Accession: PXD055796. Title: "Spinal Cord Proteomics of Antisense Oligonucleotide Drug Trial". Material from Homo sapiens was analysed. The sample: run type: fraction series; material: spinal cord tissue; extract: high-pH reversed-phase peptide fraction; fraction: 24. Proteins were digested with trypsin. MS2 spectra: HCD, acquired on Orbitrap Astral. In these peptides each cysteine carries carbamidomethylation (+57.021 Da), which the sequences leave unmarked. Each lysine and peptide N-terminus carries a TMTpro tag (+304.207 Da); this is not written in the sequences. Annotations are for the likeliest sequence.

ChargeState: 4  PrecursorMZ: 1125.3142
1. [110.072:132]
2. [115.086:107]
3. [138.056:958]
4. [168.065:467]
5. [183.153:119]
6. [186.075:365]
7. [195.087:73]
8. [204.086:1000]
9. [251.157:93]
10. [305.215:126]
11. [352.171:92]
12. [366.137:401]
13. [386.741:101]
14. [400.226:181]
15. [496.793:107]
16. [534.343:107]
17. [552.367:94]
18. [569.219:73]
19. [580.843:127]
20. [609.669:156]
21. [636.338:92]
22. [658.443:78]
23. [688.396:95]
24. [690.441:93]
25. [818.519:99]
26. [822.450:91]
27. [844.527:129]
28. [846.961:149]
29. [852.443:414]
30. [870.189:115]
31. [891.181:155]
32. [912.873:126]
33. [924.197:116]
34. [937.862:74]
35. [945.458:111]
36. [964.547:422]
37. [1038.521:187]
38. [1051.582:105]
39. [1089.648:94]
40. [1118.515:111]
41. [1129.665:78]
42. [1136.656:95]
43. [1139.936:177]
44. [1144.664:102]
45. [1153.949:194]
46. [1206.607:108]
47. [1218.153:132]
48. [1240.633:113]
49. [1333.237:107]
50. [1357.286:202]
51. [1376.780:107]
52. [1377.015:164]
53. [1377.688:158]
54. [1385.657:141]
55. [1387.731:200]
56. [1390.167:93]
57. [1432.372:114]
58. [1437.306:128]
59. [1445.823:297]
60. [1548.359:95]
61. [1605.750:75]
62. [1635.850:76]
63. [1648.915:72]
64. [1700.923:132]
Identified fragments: [(400.226, "y4"), (1089.648, "y11"), (580.843, "y12++ +A"), (688.396, "y14++ +NT"), (844.527, "b5"), (1144.664, "b19++"), (138.056, "HexNAc fragment oxonium"), (168.065, "HexNAc-2H2O oxonium"), (186.075, "HexNAc-H2O oxonium"), (204.086, "HexNAc oxonium"), (366.137, "HexHexNAc oxonium"), (1139.936, "Y4+++"), (1445.823, "Y1++"), (195.087, "GH internal"), (110.072, "imm. H"), (305.215, "intact tag")]
Peptide matches:
1. QLINALQIN[+1809.6661]NTAVGHALVLPAGR as its M+1 isotope 0.90
PTMs: an N-glycan of composition HexNAc5Hex4Fuc1 on N9
Chemical formula: C183[13C]7H319N39[15N]2O82
Intensity explained: 43%
Bond coverage: 5 of 22
Protein match: Collagen alpha-3(VI) chain (COL6A3, P12111)
Position in protein: 2550-2572
Order taken from the database: Q1-A5, L6-N9, N10-T11, V13-L19, P20-R23